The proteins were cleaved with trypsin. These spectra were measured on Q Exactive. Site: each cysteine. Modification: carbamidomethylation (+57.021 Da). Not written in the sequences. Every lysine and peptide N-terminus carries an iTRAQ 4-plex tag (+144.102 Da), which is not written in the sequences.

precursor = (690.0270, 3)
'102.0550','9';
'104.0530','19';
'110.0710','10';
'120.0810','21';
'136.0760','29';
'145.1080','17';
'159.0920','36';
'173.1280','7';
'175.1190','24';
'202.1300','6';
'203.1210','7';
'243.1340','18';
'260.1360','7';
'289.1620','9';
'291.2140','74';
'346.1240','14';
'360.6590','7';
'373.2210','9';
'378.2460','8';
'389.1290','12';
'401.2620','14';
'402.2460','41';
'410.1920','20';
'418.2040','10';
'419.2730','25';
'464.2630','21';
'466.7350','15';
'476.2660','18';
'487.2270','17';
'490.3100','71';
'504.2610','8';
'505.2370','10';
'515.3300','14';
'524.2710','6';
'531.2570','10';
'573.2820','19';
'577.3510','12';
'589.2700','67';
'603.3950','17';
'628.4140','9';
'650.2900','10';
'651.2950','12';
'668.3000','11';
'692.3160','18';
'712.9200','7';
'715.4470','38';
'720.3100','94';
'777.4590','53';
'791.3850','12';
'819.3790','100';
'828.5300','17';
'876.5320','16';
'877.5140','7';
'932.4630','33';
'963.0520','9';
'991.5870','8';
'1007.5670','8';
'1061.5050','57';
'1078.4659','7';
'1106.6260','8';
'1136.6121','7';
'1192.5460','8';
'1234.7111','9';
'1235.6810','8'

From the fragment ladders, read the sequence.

Precursor (3+) at m/z 690.0270: neutral mass 2067.059 Da.

y ladder, read from the C-terminal end, beginning with water plus a proton (19.018):
y1 291.2140: +272.1962 = K(+144.10)
y2 419.2730: +128.0590 = Q
y3 490.3100: +71.0370 = A
y4 603.3950: +113.0850 = L/I
y6 777.4590: +174.0640 = a mass that would fit S + S
y7 876.5320: +99.0730 = V
y8 1007.5670: +131.0350 = M
y9 1136.6121: +129.0451 = E
What is left from the last y ion to MH+: 931.45 = an unread stretch

Here is the b series, read from the N-terminus and starting from a proton (1.007):
b1 260.1360: +259.1287 = D with the terminal +144.10
b3 418.2040: +158.0680 = perhaps A + S, or G + T (order unknown)
b5 589.2700: +171.0660 = perhaps G + N (order unknown)
b6 720.3100: +131.0400 = M
b7 819.3790: +99.0690 = V
b8 932.4630: +113.0840 = L/I
b9 1061.5050: +129.0420 = E
b10 1192.5460: +131.0410 = M

Reading, N- to C-terminus: D[158.0680 Da][171.0660 Da]MVLEMV[174.0640 Da]LAQK (unresolved stretches are given as masses). Mass does not tell L from I, so L stands for either.

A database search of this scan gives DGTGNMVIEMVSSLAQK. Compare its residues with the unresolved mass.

158.0680: GT, 158.069 by calculation
171.0660: GN, 171.064 by calculation
174.0640: SS, 174.064 by calculation
Total: 2067.058 Da calculated, 2067.059 Da from the precursor.

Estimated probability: 99%
Fragment annotation: immonium E (102.0550); immonium M (104.0530); whole tag (145.1080); IE internal (243.1340); b1 (260.1360); a2 (289.1620); y1 (291.2140); y2-H2O (401.2620); y2-NH3 (402.2460); b3 (418.2040); y2 (419.2730); y3 (490.3100); b5 (589.2700); y4 (603.3950); a6 (692.3160); b6 (720.3100); y6 (777.4590); a7 (791.3850); b7 (819.3790); y7 (876.5320); b8 (932.4630); y8 (1007.5670); b9 (1061.5050); y9 (1136.6121); b10 (1192.5460)